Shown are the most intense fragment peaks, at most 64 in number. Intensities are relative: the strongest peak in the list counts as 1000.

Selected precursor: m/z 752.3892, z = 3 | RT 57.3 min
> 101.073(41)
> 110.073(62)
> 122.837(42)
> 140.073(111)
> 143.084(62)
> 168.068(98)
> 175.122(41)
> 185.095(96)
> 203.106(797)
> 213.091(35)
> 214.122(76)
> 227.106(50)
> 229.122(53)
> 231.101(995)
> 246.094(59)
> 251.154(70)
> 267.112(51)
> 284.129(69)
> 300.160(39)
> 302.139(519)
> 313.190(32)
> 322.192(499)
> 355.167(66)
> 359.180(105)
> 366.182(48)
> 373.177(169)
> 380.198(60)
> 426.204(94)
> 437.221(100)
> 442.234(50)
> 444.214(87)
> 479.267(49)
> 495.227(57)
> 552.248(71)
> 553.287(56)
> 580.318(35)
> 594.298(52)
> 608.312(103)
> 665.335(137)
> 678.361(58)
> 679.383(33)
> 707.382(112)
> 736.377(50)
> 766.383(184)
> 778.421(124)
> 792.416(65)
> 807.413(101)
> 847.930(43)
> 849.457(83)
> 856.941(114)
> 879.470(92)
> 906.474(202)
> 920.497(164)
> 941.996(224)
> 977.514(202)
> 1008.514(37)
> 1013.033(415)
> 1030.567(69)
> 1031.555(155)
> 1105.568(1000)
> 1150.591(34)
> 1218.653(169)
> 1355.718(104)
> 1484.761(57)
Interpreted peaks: 110.07 immonium H, 143.08 internal AA, 175.12 y1+, 203.11 a2+, 213.09 b2-H2O+, 214.12 internal AAA, 227.11 internal PE, 229.12 internal VE, 231.10 b2+, 251.15 internal HL, 267.11 internal EH, 284.13 b3-H2O+, 300.16 internal AVE, 302.14 b3+, 313.19 internal AAAV, 322.19 y2+, 355.17 b4-H2O+, 366.18 internal VEH, 373.18 b4+, 380.20 internal EHL, 426.20 b5-H2O+, 437.22 y3+, 444.21 b5+, 479.27 internal VEHL, 495.23 internal EVEH, 552.25 y4+, 553.29 y9++, 665.34 y5+, 678.36 y11++, 766.38 y6+, 792.42 y13++, 847.93 y14-H2O++, 856.94 y14++, 879.47 y7+, 906.47 y15++, 942.00 y16++, 977.51 y17++, 1008.51 y8+, 1013.03 y18++, 1105.57 y9+, 1150.59 b11+, 1218.65 y10+, 1355.72 y11+, 1484.76 y12+
Proposed peptide: TEAAAVEVEHLPEITIDDFR
Assignment confidence: 0.99
Elemental formula: C99H155N25O35
Monoisotopic mass: 2254.1117 Da
Mass error: +15.1 ppm
From protein: Methionine--tRNA ligase (metS, A0A1D2KGM5)
Location: 546-565
Species: Brochothrix thermosphacta

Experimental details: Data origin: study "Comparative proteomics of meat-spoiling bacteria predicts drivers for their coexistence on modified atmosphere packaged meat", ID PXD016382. Recorded for this sample: material: bacterial cells; medium: meat simulation medium; time: exponential growth phase. Proteins were proteolysed with trypsin. MS instrument: Q Exactive HF-X | fragmentation: HCD.